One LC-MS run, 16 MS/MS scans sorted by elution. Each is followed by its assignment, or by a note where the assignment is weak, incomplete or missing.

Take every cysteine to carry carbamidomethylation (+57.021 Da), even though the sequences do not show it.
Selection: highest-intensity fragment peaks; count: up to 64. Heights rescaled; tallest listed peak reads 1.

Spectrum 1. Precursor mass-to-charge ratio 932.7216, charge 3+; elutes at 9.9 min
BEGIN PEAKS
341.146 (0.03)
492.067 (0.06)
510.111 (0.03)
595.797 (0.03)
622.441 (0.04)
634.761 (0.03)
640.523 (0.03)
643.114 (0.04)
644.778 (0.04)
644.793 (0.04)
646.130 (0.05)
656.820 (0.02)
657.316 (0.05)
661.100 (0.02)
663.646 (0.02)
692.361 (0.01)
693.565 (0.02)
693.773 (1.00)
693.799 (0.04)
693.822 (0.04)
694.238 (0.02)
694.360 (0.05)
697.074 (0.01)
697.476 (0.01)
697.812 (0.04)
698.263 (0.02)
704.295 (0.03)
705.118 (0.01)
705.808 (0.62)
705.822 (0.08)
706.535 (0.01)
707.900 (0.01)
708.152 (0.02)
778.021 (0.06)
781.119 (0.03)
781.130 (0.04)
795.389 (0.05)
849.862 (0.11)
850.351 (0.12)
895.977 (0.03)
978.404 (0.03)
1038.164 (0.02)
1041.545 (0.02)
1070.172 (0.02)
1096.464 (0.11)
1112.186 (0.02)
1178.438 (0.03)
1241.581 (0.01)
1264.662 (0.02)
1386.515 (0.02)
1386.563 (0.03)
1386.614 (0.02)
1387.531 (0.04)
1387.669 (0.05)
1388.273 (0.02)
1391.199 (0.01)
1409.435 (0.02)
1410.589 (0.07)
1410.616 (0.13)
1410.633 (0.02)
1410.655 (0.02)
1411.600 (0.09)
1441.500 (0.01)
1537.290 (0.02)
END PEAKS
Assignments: nothing assigned
Candidate: unassigned
Precursor neutral mass: 2795.143 Da

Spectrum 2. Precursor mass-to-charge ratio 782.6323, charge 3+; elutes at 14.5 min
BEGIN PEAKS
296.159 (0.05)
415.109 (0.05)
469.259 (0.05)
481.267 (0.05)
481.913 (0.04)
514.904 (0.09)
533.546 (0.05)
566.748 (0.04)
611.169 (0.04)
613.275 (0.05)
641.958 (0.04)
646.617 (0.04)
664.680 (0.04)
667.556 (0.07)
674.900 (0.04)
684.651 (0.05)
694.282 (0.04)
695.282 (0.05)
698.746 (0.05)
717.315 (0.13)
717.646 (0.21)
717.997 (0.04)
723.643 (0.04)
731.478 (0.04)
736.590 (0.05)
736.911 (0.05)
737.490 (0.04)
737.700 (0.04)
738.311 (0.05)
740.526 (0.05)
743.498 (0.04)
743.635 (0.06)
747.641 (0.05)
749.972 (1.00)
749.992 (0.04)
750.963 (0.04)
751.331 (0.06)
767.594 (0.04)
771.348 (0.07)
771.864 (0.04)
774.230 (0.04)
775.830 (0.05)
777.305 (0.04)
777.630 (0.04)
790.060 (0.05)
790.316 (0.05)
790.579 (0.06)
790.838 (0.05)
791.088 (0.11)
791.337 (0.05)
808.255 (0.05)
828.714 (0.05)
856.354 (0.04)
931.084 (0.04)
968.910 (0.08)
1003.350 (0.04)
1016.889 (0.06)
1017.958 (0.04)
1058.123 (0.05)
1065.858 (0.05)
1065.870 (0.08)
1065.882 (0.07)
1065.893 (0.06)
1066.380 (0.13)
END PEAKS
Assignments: nothing assigned
Candidate: no confident match
Precursor neutral mass: 2344.875 Da

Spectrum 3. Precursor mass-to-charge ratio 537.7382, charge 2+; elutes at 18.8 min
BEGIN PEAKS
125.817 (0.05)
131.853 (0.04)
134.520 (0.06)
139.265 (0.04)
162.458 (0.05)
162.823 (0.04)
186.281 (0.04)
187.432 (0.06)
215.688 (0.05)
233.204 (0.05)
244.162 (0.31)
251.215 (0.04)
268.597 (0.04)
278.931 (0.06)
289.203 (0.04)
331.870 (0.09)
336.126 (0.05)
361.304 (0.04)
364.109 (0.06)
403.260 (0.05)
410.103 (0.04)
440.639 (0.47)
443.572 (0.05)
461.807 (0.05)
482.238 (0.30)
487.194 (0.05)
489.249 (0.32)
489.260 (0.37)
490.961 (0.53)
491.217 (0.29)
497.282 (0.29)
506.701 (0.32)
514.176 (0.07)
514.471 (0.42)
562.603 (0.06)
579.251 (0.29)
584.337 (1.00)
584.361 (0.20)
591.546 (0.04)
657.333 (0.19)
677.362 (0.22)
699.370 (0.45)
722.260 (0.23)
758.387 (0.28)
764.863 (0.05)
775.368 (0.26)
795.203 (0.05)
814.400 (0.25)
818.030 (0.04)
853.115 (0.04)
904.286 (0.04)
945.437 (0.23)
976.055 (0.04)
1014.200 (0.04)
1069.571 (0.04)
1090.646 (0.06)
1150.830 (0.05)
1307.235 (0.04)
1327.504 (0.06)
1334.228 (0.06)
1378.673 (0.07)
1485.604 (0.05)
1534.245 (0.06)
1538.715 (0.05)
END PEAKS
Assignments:
244.162: y2
584.337: y6
699.370: y7
814.400: y8
945.437: y9
Candidate: EMDDPSVGPK - 0.70
Precursor neutral mass: 1073.462 Da

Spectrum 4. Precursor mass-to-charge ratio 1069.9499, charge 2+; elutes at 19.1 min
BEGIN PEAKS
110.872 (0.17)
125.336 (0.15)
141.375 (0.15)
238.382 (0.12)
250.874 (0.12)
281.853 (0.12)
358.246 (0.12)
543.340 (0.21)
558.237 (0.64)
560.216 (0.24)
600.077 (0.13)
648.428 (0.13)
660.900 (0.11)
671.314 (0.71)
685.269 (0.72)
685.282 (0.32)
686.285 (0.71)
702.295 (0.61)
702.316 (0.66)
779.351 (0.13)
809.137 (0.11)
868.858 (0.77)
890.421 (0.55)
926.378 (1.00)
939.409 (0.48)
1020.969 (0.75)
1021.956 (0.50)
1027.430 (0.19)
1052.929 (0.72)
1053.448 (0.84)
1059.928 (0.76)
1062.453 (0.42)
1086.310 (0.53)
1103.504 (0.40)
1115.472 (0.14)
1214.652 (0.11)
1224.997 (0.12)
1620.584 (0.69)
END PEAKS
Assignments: nothing assigned
Candidate: not identified
Precursor neutral mass: 2137.885 Da

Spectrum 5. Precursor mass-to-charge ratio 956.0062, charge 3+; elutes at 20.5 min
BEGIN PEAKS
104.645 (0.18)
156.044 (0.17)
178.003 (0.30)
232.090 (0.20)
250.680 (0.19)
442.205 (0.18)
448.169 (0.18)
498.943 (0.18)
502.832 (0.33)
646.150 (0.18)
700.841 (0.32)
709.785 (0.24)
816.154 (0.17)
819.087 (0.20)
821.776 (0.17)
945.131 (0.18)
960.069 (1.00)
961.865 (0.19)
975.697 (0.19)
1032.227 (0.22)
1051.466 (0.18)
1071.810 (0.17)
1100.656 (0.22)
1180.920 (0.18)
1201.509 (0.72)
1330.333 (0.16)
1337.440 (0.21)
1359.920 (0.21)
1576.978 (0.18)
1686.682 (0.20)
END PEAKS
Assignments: nothing assigned
Candidate: none found
Precursor neutral mass: 2864.997 Da

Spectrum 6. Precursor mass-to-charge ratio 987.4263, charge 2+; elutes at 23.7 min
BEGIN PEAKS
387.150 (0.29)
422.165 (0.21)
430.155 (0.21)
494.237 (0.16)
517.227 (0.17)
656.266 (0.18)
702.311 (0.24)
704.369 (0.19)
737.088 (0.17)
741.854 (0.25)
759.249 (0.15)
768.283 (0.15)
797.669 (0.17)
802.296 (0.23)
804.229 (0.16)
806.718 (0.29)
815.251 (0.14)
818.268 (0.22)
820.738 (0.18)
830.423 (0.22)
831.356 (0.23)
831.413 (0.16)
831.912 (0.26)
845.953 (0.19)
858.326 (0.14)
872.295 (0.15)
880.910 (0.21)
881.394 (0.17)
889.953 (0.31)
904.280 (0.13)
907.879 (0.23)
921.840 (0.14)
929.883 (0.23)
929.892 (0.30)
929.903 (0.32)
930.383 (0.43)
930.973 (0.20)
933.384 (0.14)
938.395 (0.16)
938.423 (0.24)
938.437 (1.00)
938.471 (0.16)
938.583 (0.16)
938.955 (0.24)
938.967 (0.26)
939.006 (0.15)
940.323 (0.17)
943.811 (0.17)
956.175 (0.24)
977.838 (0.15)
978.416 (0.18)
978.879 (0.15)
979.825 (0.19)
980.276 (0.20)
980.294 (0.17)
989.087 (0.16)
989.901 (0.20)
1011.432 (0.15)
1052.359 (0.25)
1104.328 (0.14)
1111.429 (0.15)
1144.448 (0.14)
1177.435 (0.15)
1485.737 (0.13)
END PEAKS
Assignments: nothing assigned
Candidate: none found
Precursor neutral mass: 1972.838 Da

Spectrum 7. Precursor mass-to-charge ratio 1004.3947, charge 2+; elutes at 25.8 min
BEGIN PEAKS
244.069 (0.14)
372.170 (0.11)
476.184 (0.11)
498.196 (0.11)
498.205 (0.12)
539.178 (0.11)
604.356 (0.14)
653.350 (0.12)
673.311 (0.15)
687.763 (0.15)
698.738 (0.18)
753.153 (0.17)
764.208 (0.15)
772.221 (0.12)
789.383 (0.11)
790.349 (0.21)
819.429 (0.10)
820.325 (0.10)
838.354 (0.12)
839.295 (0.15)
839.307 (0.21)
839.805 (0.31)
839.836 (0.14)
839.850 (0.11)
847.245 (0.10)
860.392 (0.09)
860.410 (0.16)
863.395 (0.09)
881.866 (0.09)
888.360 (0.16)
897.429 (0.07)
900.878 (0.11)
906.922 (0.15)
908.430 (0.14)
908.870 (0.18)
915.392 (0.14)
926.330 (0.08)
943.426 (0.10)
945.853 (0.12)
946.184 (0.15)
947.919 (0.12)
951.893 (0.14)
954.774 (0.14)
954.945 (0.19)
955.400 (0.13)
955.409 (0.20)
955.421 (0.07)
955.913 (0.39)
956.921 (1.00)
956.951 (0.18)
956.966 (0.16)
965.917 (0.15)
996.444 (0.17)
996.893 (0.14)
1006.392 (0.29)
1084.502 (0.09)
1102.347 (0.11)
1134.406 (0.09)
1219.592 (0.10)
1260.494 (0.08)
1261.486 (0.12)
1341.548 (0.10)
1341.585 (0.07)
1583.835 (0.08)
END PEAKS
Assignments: nothing assigned
Candidate: unknown
Precursor neutral mass: 2006.775 Da

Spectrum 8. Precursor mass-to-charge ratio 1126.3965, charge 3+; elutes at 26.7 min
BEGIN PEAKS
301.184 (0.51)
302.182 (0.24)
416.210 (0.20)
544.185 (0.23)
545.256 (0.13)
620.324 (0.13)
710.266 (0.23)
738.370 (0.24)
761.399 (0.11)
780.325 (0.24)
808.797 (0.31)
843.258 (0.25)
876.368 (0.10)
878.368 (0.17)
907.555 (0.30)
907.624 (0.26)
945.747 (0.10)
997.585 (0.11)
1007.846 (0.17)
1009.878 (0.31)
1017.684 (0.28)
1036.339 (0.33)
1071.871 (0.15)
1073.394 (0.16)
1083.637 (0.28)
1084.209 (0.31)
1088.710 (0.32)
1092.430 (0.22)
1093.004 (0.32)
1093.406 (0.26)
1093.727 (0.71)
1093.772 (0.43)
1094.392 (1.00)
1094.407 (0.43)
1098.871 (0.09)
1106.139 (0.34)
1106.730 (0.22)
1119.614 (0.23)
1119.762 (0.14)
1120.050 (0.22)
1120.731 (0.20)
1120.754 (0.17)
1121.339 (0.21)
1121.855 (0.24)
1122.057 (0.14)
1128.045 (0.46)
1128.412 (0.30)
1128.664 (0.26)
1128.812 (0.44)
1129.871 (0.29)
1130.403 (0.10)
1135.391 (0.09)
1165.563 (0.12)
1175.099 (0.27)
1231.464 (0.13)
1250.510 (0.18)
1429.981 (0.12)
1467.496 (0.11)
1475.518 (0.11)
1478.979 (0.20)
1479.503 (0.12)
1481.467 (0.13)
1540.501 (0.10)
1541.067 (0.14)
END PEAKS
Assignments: nothing assigned
Candidate: none found
Precursor neutral mass: 3376.168 Da

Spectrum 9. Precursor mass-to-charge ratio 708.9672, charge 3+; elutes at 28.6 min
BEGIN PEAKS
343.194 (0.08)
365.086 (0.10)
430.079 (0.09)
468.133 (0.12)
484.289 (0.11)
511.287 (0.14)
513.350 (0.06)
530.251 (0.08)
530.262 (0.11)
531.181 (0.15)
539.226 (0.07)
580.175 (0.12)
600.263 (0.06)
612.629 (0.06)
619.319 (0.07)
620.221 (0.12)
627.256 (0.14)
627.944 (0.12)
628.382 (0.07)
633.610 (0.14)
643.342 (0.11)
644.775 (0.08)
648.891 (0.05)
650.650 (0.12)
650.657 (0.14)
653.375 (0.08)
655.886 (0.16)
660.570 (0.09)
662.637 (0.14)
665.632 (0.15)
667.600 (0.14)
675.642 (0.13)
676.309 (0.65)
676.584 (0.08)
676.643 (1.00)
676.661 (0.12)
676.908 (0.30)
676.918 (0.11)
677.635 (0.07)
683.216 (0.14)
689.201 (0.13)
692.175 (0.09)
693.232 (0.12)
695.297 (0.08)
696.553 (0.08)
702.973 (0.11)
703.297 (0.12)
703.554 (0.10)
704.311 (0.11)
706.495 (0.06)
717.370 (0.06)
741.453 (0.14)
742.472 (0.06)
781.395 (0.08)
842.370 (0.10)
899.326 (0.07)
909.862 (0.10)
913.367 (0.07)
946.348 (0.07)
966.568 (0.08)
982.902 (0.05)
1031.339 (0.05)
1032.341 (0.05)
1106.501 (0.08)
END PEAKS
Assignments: nothing assigned
Candidate: no reliable match
Precursor neutral mass: 2123.880 Da

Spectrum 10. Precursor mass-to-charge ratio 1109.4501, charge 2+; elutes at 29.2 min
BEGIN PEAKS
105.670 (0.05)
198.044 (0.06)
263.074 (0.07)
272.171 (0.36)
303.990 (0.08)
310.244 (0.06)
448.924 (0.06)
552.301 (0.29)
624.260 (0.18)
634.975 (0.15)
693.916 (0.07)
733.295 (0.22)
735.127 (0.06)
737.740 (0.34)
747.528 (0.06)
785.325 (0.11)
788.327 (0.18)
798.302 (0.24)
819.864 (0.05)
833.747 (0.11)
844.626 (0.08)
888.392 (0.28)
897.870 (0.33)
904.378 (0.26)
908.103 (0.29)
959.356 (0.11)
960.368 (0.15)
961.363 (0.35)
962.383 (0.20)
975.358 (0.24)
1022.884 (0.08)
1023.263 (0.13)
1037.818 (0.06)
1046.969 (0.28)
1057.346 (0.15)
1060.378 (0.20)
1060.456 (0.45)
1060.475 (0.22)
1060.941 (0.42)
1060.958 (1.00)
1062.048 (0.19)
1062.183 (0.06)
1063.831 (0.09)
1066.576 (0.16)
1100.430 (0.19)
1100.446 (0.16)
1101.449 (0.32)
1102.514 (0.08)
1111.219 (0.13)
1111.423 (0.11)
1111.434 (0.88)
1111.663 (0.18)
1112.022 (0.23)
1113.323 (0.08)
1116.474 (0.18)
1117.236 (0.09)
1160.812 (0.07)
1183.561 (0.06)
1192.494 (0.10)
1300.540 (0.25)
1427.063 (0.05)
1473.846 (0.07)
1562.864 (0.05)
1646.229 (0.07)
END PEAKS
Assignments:
272.171: y2
975.358: y8
624.260: b7
959.356: b10
1300.540: b14
1060.456: prec-H3PO4(2+)
1100.446: prec-H2O(2+)
1060.958: prec-H3PO4(2+)+i
Candidate: HSMGPGGYGDNLGGGQMYS[Phospho]PR - 0.85
Explained intensity: 23%; Organism: Homo sapiens; Precursor neutral mass: 2216.886 Da

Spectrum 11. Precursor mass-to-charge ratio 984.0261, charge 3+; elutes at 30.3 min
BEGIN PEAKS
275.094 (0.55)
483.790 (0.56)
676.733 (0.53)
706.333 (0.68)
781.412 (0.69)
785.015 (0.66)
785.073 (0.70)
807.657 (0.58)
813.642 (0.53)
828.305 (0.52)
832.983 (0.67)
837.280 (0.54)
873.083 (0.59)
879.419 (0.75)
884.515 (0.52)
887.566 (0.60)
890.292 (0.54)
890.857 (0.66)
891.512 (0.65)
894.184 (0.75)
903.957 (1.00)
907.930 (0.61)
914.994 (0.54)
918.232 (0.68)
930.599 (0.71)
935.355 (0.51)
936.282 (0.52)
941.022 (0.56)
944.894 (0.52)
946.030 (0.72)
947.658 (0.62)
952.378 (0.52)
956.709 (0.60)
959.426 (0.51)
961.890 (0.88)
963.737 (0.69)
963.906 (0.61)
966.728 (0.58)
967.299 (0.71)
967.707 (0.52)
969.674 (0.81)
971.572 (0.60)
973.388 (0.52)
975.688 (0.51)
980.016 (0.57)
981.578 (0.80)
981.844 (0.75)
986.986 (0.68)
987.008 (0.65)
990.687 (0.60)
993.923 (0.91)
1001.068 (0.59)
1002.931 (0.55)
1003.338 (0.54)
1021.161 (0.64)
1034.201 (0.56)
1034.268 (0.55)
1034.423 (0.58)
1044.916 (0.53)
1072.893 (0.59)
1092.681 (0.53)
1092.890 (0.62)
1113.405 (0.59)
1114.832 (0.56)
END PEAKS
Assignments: nothing assigned
Candidate: unknown
Precursor neutral mass: 2949.056 Da

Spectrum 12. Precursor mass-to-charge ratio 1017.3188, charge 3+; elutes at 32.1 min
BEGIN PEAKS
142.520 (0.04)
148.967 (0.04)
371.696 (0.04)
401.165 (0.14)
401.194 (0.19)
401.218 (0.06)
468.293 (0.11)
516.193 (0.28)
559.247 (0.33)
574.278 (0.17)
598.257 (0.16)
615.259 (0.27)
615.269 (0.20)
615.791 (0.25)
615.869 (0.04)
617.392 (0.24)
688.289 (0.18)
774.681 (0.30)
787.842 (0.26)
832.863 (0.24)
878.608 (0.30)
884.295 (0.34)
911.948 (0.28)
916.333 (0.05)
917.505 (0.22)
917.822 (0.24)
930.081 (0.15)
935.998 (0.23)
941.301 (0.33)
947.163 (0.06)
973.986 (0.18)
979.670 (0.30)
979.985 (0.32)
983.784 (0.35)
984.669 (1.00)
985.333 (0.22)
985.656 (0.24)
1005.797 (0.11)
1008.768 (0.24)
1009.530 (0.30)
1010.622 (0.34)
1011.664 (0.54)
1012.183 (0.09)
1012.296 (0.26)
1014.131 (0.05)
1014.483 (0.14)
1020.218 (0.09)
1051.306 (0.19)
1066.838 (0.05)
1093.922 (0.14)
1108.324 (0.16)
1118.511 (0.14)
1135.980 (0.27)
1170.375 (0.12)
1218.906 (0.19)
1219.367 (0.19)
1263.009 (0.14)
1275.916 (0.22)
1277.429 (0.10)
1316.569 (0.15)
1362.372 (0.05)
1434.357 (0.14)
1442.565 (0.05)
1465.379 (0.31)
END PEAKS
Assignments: nothing assigned
Candidate: not identified
Precursor neutral mass: 3048.935 Da

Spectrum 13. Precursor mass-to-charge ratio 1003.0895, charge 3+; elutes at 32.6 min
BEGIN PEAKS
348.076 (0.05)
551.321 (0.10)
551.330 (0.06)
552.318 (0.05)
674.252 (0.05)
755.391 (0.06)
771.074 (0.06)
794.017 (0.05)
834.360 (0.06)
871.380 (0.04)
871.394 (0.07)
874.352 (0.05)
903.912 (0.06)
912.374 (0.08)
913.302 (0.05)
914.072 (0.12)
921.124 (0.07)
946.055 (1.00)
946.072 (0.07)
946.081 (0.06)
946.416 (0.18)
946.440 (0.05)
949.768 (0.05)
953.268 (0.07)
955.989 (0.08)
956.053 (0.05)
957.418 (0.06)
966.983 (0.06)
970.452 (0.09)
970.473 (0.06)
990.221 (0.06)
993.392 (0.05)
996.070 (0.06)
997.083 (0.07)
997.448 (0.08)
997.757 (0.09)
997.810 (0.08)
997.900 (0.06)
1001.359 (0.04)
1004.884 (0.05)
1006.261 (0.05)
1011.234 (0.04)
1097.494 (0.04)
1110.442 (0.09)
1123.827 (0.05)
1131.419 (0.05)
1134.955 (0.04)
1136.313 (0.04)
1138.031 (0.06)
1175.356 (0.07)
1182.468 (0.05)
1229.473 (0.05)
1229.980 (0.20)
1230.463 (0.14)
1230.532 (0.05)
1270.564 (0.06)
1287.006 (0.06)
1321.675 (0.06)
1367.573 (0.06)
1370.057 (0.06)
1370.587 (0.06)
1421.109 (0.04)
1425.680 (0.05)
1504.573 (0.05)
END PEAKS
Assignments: nothing assigned
Candidate: unidentified
Precursor neutral mass: 3006.247 Da

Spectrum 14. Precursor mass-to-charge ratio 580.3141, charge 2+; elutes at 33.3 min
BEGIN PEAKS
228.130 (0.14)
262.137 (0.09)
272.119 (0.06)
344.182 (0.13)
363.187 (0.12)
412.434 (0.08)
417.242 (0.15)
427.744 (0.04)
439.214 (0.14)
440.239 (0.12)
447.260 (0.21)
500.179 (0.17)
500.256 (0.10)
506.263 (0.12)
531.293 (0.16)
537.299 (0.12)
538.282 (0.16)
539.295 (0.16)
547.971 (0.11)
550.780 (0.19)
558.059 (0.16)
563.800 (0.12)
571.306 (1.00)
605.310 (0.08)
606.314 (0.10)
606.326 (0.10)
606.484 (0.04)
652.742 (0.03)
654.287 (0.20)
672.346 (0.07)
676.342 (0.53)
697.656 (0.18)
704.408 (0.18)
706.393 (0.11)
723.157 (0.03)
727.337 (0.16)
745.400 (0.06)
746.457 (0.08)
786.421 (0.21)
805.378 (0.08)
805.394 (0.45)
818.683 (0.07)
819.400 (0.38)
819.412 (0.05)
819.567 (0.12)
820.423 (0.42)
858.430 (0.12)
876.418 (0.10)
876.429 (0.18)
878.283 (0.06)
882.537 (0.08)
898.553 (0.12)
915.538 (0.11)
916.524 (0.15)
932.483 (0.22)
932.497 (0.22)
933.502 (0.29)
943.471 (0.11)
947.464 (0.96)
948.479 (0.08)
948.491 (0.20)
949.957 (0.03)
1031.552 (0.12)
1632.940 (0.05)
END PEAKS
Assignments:
262.137: y2
363.187: y3
605.310: y5
819.412: y7
932.497: y8
1031.552: y9
228.130: b2
344.182: y6-NH3(2+)
439.214: b4-NH3
537.299: b5-H2O
538.282: b5-NH3
571.306: prec-H2O(2+)
Candidate: QVIDVLETDK - 0.95
Explained intensity: 22%; Organism: Homo sapiens; Precursor neutral mass: 1158.614 Da

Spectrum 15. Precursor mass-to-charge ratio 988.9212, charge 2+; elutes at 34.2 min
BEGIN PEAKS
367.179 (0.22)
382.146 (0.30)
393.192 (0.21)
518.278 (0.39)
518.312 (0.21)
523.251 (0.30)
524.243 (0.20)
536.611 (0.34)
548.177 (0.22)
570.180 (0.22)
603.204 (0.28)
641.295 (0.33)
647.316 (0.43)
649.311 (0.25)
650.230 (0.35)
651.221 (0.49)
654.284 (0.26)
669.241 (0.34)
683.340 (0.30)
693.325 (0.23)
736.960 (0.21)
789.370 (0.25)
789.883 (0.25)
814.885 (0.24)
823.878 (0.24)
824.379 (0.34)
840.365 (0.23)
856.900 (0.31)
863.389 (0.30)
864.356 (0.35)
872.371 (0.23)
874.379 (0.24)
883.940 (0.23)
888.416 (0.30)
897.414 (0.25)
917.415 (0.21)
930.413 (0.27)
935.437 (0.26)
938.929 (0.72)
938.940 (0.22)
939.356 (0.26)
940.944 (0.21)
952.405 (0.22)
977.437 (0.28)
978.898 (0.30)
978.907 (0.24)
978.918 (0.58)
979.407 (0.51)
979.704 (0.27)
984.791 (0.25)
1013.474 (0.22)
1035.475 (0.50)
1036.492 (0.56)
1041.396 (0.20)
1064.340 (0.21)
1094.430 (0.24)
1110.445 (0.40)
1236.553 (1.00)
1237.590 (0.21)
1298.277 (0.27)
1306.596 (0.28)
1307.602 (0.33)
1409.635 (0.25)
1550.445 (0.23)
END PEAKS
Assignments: nothing assigned
Candidate: unassigned
Precursor neutral mass: 1975.828 Da

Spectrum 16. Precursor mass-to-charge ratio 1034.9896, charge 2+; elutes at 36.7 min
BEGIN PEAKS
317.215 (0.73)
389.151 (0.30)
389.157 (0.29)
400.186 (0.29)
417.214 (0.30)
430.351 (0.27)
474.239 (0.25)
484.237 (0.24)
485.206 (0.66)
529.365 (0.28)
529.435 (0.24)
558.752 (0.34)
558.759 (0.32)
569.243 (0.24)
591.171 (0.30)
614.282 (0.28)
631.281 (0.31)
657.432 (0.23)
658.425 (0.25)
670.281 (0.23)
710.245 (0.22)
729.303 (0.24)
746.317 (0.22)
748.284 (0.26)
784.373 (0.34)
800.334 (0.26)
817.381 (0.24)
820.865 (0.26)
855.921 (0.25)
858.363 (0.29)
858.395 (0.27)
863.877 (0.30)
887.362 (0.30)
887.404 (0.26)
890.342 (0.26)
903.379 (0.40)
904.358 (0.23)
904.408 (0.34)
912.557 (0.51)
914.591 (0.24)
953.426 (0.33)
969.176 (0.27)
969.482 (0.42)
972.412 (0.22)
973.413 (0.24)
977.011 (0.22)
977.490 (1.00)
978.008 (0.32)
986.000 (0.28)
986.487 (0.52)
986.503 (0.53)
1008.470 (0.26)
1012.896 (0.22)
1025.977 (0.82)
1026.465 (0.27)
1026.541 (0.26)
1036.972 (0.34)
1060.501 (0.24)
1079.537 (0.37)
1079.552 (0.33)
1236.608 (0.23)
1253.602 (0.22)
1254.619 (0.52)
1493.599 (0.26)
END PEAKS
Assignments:
317.215: y3
529.365: y5
657.432: y6
912.557: y9
1079.552: y10
1253.602: y12
784.373: y15(2+)
903.379: b8
1236.608: y12-NH3
485.206: b4-NH3
972.412: b9-H2O
986.000: prec-H3PO4(2+)
1025.977: prec-H2O(2+)
1026.465: prec-NH3(2+)
973.413: b9-H2O+i
986.503: prec-H3PO4(2+)+i
Candidate: QLMEQDASSS[Phospho]PSAQVIGLK - 0.85
Explained intensity: 30%; Organism: Homo sapiens; Precursor neutral mass: 2067.965 Da

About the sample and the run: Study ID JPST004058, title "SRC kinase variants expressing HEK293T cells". The analysed material came from Homo sapiens. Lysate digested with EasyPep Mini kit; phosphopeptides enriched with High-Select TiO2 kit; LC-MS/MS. Conditions of this sample: strain: HEK293T; material: cell lysate; extract: TiO2 phosphopeptide enrichment; genotype: GFP only (control). Peptides were generated by digestion with trypsin.